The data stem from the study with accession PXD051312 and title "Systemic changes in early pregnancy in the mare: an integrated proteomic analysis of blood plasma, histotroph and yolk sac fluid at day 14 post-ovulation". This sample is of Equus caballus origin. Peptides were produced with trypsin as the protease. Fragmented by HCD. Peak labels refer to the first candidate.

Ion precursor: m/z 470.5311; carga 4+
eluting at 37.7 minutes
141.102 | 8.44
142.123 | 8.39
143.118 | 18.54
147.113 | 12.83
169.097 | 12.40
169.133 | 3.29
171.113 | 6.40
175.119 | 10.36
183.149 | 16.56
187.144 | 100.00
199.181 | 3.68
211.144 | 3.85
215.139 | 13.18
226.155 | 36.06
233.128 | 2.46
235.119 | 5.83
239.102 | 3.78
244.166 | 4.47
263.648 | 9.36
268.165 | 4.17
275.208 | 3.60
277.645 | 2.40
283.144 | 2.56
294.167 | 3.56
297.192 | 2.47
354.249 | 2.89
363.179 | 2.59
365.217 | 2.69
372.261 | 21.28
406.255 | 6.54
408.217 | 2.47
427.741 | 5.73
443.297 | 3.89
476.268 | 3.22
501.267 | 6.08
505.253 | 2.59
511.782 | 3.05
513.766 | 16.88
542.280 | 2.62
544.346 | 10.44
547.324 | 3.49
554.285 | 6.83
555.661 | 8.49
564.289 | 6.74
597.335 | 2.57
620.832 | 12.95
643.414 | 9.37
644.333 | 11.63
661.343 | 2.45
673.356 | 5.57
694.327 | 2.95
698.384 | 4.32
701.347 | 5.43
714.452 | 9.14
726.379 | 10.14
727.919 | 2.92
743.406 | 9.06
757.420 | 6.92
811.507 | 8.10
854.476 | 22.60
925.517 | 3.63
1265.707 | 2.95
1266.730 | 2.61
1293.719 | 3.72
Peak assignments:
147.11  y_1 +K
275.21  y_2 +K
372.26  y_3 +P
443.30  y_4 +A
544.35  y_5 +T
643.41  y_6 +V
714.45  y_7 +A
811.51  y_8 +P
406.26  y_8++
727.92  y_13++
555.66  y_15+++ +PI
215.14  b_2 +TI
354.25  y_3-H2O
187.14  a_2
268.17  internal-PAV
297.19  internal-KPA
597.34  internal-PITRE
726.38  internal-PITREE
Putative peptide: TIPITREEKPAVTAPKK
P(correct): 99%
Modifications: none
Calculated monoisotopic mass: 1878.0938 Da
Share of listed intensity explained: 42%
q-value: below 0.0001
From protein: Alpha-crystallin B chain (CRYAB, F6SYI2)
Position in protein: 151-167
Measured neutral mass: 1878.095 Da